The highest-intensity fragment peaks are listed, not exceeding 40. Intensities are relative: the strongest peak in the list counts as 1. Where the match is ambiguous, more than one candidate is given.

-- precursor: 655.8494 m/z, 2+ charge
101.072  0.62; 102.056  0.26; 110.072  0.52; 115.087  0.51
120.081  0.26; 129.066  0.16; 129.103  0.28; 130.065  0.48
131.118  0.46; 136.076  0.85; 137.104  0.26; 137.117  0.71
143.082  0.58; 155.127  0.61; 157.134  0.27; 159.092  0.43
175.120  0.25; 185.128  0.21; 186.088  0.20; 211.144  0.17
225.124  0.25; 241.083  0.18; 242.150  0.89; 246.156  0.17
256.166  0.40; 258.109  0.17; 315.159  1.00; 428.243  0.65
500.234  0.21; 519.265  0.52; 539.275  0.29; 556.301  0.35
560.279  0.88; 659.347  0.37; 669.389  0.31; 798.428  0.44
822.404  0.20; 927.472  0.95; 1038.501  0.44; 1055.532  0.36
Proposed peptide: AALQEELQLC(+57.02)K(+8.01)
Estimated confidence: almost certain, 99%
PTMs: carbamidomethylation on C10 and a heavy SILAC label on K11
Elemental formula: C49[13C]6H95N13[15N]2O19S
Calculated mass: 1309.6791 Da
Source protein: Fatty acid synthase (FASN, P49327)
Residues: 1132-1142
Order not shown by the fragments: none
Annotated peaks:
101.072  0.62 <imm. Q>; 102.056  0.26 <imm. E>; 110.072  0.52 <none>; 115.087  0.51 <a2>
120.081  0.26 <none>; 129.066  0.16 <none>; 129.103  0.28 <none>; 130.065  0.48 <none>
131.118  0.46 <none>; 136.076  0.85 <none>; 137.104  0.26 <none>; 137.117  0.71 <y1-H2O>
143.082  0.58 <b2>; 155.127  0.61 <y1>; 157.134  0.27 <AL-CO internal>; 159.092  0.43 <none>
175.120  0.25 <none>; 185.128  0.21 <AL internal>; 186.088  0.20 <none>; 211.144  0.17 <none>
225.124  0.25 <none>; 241.083  0.18 <none>; 242.150  0.89 <LQ internal>; 246.156  0.17 <none>
256.166  0.40 <b3>; 258.109  0.17 <QE internal>; 315.159  1.00 <y2>; 428.243  0.65 <y3>
500.234  0.21 <LQEE internal>; 519.265  0.52 <y8-H2O++>; 539.275  0.29 <y4-NH3>; 556.301  0.35 <y4>
560.279  0.88 <none>; 659.347  0.37 <none>; 669.389  0.31 <y5>; 798.428  0.44 <y6>
822.404  0.20 <none>; 927.472  0.95 <y7>; 1038.501  0.44 <y8-NH3>; 1055.532  0.36 <y8>

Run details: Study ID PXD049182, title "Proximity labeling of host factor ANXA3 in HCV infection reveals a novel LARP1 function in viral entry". The sample: organism: Homo sapiens; hepatitis C virus; strain: Huh7.5; material: cell lysate streptavidin pull-down; extract: biotinylated proteins, streptavidin enrichment, in-gel trypsin digest. Cleaved with trypsin. Which instrument and fragmentation? Q Exactive and HCD.